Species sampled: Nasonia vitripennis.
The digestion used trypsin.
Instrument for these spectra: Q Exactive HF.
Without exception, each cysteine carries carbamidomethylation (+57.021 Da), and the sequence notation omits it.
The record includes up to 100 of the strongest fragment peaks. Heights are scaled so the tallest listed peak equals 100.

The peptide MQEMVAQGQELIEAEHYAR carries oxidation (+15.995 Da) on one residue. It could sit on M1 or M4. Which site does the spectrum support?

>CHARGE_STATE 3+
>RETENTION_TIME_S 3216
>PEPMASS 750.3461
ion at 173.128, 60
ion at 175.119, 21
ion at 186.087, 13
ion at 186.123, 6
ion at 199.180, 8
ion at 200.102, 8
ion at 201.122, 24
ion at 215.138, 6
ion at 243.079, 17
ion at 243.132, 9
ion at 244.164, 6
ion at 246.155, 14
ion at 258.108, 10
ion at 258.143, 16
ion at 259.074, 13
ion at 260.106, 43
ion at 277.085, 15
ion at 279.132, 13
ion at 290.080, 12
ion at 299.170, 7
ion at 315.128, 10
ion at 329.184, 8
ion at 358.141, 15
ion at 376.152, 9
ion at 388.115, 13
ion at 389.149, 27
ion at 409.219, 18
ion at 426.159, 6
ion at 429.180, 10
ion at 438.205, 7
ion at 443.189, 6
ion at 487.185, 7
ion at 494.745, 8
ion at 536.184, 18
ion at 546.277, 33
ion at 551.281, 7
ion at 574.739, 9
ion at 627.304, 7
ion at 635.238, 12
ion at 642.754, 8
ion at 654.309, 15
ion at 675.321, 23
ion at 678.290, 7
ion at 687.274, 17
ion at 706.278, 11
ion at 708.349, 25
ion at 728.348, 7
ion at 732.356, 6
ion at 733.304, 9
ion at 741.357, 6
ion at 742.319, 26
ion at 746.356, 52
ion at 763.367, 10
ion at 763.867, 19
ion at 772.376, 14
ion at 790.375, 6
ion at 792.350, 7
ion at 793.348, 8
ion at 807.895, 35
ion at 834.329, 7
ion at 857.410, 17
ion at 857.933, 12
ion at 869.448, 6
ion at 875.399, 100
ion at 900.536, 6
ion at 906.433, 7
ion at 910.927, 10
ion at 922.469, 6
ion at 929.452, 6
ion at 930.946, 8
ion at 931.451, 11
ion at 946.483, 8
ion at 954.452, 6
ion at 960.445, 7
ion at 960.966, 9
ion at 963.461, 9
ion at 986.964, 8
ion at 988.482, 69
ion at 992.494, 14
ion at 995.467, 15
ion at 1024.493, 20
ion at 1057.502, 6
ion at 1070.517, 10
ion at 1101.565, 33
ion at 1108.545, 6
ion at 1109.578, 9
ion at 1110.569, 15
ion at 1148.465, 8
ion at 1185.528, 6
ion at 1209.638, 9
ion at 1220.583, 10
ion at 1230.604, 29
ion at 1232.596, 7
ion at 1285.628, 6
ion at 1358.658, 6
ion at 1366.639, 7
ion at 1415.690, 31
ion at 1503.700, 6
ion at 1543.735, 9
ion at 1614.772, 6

The signal assigned to b(2)+ at 260.106, b(3)+ at 389.149 and y(17)++ at 995.467 is compatible with M4 and not with M1. Site: M4. Peptide: MQEM[Oxidation]VAQGQELIEAEHYAR.

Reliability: very high
Assignments: {"y(7)+": 875.40, "y(8)+": 988.48, "y(6)+": 746.36, "b(2)+": 260.11, "y(14)++": 807.90, "y(4)+": 546.28, "y(9)+": 1101.57, "y(12)+": 1415.69, "y(10)+": 1230.60, "b(3)+": 389.15, "y(12)++": 708.35, "y(5)+": 675.32, "y(1)+": 175.12, "y(13)-NH3++": 763.87, "y(3)+": 409.22, "b(4)+": 536.18, "b(2)-NH3+": 243.08, "y(17)++": 995.47, "internal-EM[Oxidation]V-H2O": 358.14, "internal-EM[Oxidation]": 277.09, "y(13)++": 772.38, "y(2)+": 246.16, "internal-QG": 186.09, "internal-EM[Oxidation]-H2O": 259.07, "y(16)++ isotope": 931.45, "y(13)-H2O++": 763.37, "internal-GQE": 315.13, "internal-QE": 258.11, "internal-EM[Oxidation]V": 376.15, "y(13)+": 1543.74, "internal-EL": 243.13, "internal-AQ": 200.10, "y(17)-NH3++": 986.96, "y(8)++": 494.75, "y(16)++": 930.95, "b(10)+": 1148.47, "y(7)++": 438.21, "internal-VAQ": 299.17, "y(9)++": 551.28, "y(6)-H2O+": 728.35, "y(11)+": 1358.66, "y(14)+": 1614.77, "internal-EL-CO": 215.14, "internal-QGQE": 443.19}
Probably mixed in: SLGAVAM[Oxidation]VHAENGDLIYENTK/3 at m/z 750.04, with b(2)+ 201.12, b(3)+ 258.14, y(5)+ 654.31, y(12)+ 1366.64, y(13)+ 1503.70